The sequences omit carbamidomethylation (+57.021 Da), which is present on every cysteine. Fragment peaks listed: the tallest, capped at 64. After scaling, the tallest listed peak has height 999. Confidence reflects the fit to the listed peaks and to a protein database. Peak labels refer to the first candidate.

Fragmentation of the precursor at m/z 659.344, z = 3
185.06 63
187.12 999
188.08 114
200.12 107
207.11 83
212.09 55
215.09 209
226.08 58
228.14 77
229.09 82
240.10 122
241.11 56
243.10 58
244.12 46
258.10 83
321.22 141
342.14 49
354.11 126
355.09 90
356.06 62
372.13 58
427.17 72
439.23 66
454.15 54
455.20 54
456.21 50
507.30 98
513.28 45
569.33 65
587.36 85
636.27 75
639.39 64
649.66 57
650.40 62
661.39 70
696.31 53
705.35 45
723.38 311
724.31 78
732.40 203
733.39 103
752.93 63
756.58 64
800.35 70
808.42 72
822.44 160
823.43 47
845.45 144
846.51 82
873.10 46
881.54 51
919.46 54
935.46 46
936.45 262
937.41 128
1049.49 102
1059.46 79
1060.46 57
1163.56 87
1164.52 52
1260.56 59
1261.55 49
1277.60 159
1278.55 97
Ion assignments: 321.22 [y2], 507.30 [y4], 636.27 [y5], 723.38 [y6], 822.44 [y7], 936.45 [y8], 1049.49 [y9], 1163.56 [y10], 1277.60 [y11], 639.39 [y11++], 752.93 [y13++], 881.54 [y15++], 215.09 [b2], 705.35 [y6-H2O], 919.46 [y8-NH3], 1260.56 [y11-NH3], 454.15 [b4-H2O], 187.12 [a2], 724.31 [y6 isotope], 823.43 [y7 isotope], 937.41 [y8 isotope], 1164.52 [y10 isotope], 1261.55 [y11-NH3 isotope], 1278.55 [y11 isotope]
Rank 1: TIEQNINNLNVSEADR(+10.01)K(+8.01)
Estimated confidence: very strong
Modified residues: a heavy SILAC label on R16 and a heavy SILAC label on K17
Molecular formula: C68[13C]12H136N20[15N]6O31
Monoisotopic mass: 1975.0089 Da
Backbone bonds with an ion: 11 of 16
Source protein: Condensin complex subunit 2 (NCAPH, Q15003)
Residues: 222-238

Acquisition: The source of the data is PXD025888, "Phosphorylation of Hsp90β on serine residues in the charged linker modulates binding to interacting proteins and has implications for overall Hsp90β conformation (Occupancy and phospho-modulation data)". Sample species: Homo sapiens. Analysis was carried out on Orbitrap Fusion. The fragment scans are low resolution (about ±0.5 m/z).